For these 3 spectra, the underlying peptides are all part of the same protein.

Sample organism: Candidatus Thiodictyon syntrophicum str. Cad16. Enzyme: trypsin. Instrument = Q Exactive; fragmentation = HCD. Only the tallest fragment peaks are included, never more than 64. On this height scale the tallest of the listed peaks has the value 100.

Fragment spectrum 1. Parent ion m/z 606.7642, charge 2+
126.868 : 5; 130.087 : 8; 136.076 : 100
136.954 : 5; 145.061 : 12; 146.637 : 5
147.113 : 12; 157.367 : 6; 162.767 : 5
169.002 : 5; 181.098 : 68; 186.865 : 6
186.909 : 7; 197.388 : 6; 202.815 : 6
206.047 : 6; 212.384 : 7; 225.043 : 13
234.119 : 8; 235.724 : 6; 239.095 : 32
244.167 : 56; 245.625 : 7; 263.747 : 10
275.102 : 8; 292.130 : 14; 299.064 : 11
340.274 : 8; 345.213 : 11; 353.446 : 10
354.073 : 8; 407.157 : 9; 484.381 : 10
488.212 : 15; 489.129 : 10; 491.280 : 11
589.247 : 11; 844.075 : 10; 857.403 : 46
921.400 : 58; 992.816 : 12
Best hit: YQDM(ox)DAGATPK
Match confidence: 99%
Interpreted peaks:
130.087 y1-NH3
136.076 immonium Y
147.113 y1
244.167 y2
275.102 b2-NH3
292.130 b2
345.213 y3
407.157 b3
857.403 y9-CH4SO
921.400 y9

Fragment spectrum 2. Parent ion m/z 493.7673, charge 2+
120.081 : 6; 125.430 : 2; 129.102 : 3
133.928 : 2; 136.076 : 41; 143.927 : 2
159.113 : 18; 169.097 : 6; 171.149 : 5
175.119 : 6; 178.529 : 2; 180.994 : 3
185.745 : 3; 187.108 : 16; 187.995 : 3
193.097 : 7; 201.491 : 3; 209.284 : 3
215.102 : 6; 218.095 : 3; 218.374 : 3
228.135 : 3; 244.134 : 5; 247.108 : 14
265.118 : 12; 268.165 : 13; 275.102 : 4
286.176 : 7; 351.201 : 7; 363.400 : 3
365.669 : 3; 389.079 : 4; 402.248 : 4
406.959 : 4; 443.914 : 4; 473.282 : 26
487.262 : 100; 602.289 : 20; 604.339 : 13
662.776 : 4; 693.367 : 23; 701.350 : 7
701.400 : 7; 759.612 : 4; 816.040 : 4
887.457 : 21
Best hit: VSVVDPSGAR
Match confidence: 99%
Interpreted peaks:
159.113 a2
169.097 b2-H2O
175.119 y1
187.108 b2
215.102 int(VD)
244.134 y5²⁺
268.165 b3-H2O
286.176 b3
487.262 y5
602.289 y6
701.350 y7
887.457 y9

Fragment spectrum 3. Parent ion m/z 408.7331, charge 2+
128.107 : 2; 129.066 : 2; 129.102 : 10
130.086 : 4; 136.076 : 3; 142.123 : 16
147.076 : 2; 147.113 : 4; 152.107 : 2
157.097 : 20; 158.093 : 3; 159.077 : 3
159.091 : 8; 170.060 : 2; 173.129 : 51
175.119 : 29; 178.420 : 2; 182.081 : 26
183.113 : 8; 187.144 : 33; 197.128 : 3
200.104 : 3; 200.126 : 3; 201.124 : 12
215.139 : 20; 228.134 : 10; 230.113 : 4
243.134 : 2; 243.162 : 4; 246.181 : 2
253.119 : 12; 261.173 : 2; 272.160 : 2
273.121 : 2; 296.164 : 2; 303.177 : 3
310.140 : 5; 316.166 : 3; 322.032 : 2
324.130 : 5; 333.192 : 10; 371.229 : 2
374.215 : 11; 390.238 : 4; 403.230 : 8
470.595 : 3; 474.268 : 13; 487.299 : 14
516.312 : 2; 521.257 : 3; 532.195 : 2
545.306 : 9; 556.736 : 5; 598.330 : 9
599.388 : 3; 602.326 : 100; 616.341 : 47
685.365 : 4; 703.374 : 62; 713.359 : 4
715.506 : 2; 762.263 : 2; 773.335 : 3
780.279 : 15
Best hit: ITGAALDR
Match confidence: 99%
Interpreted peaks:
129.066 int(GA)
158.093 y1-NH3
159.077 int(TG)
175.119 y1
187.144 a2
197.128 b2-H2O
200.104 int(GAA)
215.139 b2
230.113 int(TGA)
272.160 b3
273.121 y2-NH3
403.230 y3
474.268 y4
545.306 y5
602.326 y6
685.365 y7-H2O
703.374 y7

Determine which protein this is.
Outer membrane protein assembly factor BamC (THSYN_24400, A0A2K8UHA3).

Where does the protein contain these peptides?
ITGAALDR (272-279), YQDMDAGATPK (298-308), VSVVDPSGAR (343-352).

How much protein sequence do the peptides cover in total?
Out of 370 residues, 29; that is 8%.